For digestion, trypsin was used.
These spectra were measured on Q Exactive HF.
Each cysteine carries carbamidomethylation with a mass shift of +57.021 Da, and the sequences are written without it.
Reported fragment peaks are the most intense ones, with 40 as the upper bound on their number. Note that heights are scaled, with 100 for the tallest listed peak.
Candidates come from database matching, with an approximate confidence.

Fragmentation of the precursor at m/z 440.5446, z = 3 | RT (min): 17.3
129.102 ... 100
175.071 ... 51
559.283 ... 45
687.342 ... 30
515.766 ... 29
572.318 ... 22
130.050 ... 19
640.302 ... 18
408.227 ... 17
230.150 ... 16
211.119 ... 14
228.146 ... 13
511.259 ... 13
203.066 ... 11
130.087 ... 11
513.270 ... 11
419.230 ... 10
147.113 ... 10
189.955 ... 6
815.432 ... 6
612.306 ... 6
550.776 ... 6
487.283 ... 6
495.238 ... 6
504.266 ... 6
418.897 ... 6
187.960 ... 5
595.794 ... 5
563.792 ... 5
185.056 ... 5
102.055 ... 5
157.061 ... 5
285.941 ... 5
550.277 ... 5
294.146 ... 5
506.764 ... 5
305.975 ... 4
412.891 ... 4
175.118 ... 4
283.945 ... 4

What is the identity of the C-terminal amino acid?
Lysine, symbol K.

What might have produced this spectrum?
DSSGGTKDGDRPK
Reliability: firm, 99%

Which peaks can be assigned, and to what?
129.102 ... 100 y1-18
175.071 ... 51 a2
559.283 ... 45 y11(2+)
687.342 ... 30 y6
515.766 ... 29 y10(2+)
572.318 ... 22 y5
130.050 ... 19 n/a
640.302 ... 18 n/a
408.227 ... 17 y7(2+)
230.150 ... 16 int(TK)
211.119 ... 14 n/a
228.146 ... 13 n/a
511.259 ... 13 n/a
203.066 ... 11 b2
130.087 ... 11 y1-17
513.270 ... 11 n/a
419.230 ... 10 n/a
147.113 ... 10 y1
189.955 ... 6 n/a
815.432 ... 6 y7
612.306 ... 6 n/a
550.776 ... 6 y11-17(2+)
487.283 ... 6 n/a
495.238 ... 6 n/a
504.266 ... 6 n/a
418.897 ... 6 n/a
187.960 ... 5 n/a
595.794 ... 5 n/a
563.792 ... 5 n/a
185.056 ... 5 b2-18
102.055 ... 5 n/a
157.061 ... 5 n/a
285.941 ... 5 n/a
550.277 ... 5 y11-18(2+)
294.146 ... 5 n/a
506.764 ... 5 y10-18(2+)
305.975 ... 4 n/a
412.891 ... 4 n/a
175.118 ... 4 n/a
283.945 ... 4 n/a

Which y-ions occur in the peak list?
y1, y5, y6, y7, y10 and y11.

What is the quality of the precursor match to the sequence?
We calculate m/z 440.5444, so the error is +0.5 ppm.

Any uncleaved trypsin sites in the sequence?
Number missed: 1, directly after K7.

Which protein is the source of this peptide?
5'-AMP-activated protein kinase subunit beta-1 (PRKAB1, Q9Y478), residues 23 to 35.